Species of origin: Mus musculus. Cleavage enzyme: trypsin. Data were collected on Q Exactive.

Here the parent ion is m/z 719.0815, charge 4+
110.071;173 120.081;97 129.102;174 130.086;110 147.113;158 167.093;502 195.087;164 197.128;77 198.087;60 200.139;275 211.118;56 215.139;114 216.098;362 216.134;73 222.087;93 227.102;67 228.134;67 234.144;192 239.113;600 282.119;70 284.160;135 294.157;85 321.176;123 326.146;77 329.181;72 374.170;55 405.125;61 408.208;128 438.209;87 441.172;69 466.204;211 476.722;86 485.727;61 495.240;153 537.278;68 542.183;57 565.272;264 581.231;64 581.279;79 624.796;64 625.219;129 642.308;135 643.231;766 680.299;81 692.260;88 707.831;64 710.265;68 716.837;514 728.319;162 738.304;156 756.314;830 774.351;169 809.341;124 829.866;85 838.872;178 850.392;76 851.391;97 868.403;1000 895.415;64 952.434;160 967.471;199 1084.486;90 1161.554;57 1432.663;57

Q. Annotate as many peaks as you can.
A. 868.403 is y8 | 756.314 is b7 | 643.231 is b6 | 239.113 is b2 | 716.837 is y13++ | 216.098 is int(TN) | 200.139 is int(NI-CO) | 565.272 is int(PSSH(cam)V) | 466.204 is int(PSSH(cam)) | 967.471 is y9 | 234.144 is y2 | 838.872 is y15++ | 129.102 is y1-H2O | 110.071 is imm(H) | 774.351 is y14++ | 728.319 is a7 | 952.434 is y17++ | 147.113 is y1 | 738.304 is b7-H2O | 495.240 is y5 | 642.308 is y6 | 625.219 is b6-H2O | 408.208 is y4 | 321.176 is y3 | 215.139 is int(LT) | 130.086 is y1-NH3 | 120.081 is imm(F) | 851.391 is b8-H2O | 1084.486 is b10 | 476.722 is b9-H2O++ | 829.866 is y15-H2O++ | 294.157 is int(H(cam)V) | 581.279 is y10++ | 326.146 is b3 | 197.128 is int(VP) | 850.392 is y8-H2O | 216.134 is y2-H2O | 329.181 is int(LTN) | 282.119 is int(SH(cam)) | 441.172 is b4 | 228.134 is int(NI) | 227.102 is int(PE) | 895.415 is y16++ | 707.831 is y13-H2O++ | 624.796 is y11++ | 485.727 is b9++ | 405.125 is int(SDSD) | 198.087 is int(TN-H2O) | 1161.554 is y10 | 1432.663 is y13 | 211.118 is a2 | 374.170 is int(PEF)

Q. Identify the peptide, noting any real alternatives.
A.
#1 THSDSDILTNIEDPSSH(cam)VPEFSSSSK (high)

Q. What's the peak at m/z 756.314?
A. Assignment for m/z 756.314: b7, i.e. the first 7 residues (THSDSDI), charge 1+.

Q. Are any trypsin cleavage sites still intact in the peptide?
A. Zero.